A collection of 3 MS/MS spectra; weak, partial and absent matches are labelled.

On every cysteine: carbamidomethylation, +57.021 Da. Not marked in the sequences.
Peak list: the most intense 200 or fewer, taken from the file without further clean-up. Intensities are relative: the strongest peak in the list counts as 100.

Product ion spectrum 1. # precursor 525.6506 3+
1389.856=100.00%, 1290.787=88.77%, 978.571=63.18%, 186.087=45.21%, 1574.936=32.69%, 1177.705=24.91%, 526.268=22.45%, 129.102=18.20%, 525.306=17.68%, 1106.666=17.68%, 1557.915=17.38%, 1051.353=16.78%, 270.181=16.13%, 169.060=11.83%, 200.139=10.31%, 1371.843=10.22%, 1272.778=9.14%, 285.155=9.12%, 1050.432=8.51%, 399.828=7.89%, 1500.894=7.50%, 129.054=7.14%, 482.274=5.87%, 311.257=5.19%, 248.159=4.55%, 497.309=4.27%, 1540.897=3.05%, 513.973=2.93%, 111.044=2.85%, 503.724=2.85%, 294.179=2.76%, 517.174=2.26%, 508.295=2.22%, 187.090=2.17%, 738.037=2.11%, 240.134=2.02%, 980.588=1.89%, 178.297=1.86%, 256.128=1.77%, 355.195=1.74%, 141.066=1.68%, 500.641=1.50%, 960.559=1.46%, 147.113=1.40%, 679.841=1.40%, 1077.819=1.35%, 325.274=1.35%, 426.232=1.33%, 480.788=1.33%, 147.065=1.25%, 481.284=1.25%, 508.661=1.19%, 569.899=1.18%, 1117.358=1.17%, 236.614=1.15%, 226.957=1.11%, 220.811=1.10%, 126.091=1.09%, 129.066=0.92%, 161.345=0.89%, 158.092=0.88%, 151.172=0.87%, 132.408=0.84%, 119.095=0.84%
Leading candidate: GQVLAKPGTIKPHTK (firm, 99%)
Elemental formula: C71H123N21O19
Annotated peaks: 129.102 -> y1-H2O | 147.113 -> y1 | 158.092 -> a2 | 169.060 -> b2-NH3 | 186.087 -> b2 | 187.090 -> b2 isotope | 200.139 -> internal AK | 248.159 -> y2 | 256.128 -> internal PGT | 285.155 -> b3 | 480.788 -> y9-H2O(2+) | 482.274 -> y4 | 497.309 -> internal PGTIK | 960.559 -> y9-H2O | 978.571 -> y9 | 1106.666 -> y10 | 1177.705 -> y11 | 1272.778 -> y12-H2O | 1290.787 -> y12 | 1371.843 -> y13-H2O | 1389.856 -> y13 | 1500.894 -> y14-NH3 | 1574.936 -> precursor

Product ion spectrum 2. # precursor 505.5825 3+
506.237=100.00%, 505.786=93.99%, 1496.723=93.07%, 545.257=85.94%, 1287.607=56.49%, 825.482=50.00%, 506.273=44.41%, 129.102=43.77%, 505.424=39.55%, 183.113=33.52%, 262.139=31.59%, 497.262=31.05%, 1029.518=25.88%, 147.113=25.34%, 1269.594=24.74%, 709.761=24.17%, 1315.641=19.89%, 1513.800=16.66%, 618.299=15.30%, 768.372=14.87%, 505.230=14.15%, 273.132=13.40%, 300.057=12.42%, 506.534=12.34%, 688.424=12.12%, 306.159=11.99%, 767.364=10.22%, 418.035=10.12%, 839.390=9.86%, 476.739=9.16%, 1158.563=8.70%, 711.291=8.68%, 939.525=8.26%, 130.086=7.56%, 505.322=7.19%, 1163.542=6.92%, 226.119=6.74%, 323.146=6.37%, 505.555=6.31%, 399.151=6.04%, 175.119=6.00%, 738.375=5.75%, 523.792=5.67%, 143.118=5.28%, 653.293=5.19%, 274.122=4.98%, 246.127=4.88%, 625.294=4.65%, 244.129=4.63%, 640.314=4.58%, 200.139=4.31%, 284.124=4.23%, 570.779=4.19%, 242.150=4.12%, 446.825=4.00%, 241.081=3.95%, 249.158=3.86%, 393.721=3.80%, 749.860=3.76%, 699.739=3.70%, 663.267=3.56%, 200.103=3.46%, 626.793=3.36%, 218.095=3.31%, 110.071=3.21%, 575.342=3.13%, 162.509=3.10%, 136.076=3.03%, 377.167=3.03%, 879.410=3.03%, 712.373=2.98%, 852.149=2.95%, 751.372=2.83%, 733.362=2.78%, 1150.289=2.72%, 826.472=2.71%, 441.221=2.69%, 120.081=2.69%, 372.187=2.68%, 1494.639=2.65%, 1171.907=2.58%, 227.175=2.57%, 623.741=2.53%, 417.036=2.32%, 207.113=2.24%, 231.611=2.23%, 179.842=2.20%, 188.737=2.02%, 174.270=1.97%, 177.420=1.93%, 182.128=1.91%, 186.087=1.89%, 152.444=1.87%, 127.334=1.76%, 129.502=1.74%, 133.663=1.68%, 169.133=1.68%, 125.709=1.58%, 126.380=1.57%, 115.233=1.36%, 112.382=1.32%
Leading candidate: QVEEAGDKLPADDK (firm, 99%)
Elemental formula: C63H103N17O26
Annotated peaks: 129.102 -> y1-H2O | 130.086 -> y1-NH3 | 147.113 -> y1 | 200.139 -> a2 | 244.129 -> y2-H2O | 262.139 -> y2 | 273.132 -> y5(2+) | 284.124 -> internal PAD | 372.187 -> internal AGDK | 377.167 -> y3 | 393.721 -> y7(2+) | 399.151 -> internal PADD | 476.739 -> b9-H2O(2+) | 545.257 -> y5 | 570.779 -> y11-H2O(2+) | 618.299 -> b12-H2O(2+) | 711.291 -> b7-H2O | 839.390 -> b8-H2O | 1029.518 -> y10 | 1158.563 -> y11 | 1269.594 -> y12-H2O | 1287.607 -> y12

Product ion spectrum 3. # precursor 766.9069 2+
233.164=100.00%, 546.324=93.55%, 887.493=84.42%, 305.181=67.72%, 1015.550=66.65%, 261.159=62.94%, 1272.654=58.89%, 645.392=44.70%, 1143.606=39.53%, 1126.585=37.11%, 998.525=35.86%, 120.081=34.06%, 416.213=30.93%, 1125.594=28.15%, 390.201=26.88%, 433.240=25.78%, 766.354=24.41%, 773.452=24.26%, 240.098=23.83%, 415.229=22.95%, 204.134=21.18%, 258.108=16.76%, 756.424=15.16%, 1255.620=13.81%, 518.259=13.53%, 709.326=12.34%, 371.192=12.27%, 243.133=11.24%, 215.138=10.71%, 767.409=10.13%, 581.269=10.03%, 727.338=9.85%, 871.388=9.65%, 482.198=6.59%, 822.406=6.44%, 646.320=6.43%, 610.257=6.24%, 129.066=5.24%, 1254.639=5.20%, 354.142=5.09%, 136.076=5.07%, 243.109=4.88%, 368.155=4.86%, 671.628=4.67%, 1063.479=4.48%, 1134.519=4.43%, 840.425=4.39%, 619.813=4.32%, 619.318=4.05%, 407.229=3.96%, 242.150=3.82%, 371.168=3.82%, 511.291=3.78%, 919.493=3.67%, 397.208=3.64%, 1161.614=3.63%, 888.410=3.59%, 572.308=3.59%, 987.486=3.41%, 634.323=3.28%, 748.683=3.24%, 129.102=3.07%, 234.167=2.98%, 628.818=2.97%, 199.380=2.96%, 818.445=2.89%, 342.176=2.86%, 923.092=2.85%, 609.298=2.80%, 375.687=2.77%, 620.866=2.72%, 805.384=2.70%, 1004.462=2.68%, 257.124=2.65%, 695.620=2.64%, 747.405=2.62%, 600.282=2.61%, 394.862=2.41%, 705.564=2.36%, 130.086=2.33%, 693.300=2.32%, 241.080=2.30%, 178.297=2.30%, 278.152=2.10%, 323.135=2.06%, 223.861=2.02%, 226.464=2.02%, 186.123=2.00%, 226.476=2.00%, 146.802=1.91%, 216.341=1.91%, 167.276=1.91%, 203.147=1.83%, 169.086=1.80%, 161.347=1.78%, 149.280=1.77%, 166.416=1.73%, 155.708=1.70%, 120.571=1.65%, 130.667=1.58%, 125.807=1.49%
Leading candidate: EIQFQLKEDNIR (tentative, 40%) / EIQQFLKEDNIR (speculative, 35%)
Annotated peaks for the first candidate: 120.081 -> imm. F | 215.138 -> a2 | 243.133 -> b2 | 371.192 -> b3 | 518.259 -> b4 | 646.320 -> b5 | 887.493 -> b7 | 998.525 -> b8-H2O | 1015.550 -> y8 | 1272.654 -> y10-H2O

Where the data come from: Protein digestion was performed with trypsin. Mass spectrometer: Orbitrap Fusion Lumos. These are deconvoluted peaks, so an ion of higher charge, the precursor included, can appear at its 1+ m/z.